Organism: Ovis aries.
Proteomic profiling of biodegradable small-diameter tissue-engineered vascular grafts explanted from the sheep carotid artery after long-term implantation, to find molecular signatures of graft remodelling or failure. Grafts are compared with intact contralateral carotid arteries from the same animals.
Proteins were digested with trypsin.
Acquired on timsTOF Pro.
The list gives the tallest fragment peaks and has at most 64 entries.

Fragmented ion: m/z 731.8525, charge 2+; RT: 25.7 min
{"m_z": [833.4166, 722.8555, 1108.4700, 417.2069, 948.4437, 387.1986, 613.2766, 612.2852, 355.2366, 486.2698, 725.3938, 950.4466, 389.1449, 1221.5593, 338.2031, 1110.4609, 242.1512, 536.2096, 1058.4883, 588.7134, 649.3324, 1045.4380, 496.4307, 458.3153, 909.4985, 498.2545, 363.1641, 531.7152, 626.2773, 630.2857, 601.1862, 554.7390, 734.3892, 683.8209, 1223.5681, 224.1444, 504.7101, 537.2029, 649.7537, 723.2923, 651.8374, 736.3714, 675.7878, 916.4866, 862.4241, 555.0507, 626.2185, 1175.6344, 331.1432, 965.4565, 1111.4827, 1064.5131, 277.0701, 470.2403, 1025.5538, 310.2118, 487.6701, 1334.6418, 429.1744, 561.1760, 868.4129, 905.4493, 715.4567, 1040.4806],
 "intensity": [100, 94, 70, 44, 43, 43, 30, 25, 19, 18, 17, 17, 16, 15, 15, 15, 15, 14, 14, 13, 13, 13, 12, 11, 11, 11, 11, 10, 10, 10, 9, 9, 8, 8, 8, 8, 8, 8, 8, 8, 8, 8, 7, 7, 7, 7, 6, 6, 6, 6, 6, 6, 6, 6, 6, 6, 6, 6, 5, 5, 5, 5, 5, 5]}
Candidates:
- QLIC[Carbamidomethyl]DPSYVPDR	0.99
Elemental formula: C63H99N17O21S; Monoisotopic mass: 1461.6922 Da; Explained intensity: 60%; Observed mass: 1461.690 Da; Order taken from the database: P10-R12
Peak assignments: 833.4166 = y7; 722.8555 = precursor-H2O^2; 1108.4700 = y9; 417.2069 = y7^2; 948.4437 = y8; 387.1986 = y3; 613.2766 = b5-NH3; 612.2852 = b5-H2O; 355.2366 = b3; 486.2698 = y4; 1221.5593 = y10; 338.2031 = b3-NH3; 242.1512 = b2; 1058.4883 = b9-H2O; 649.3324 = y5; 630.2857 = b5; 554.7390 = y9^2; 736.3714 = y6; 1334.6418 = y11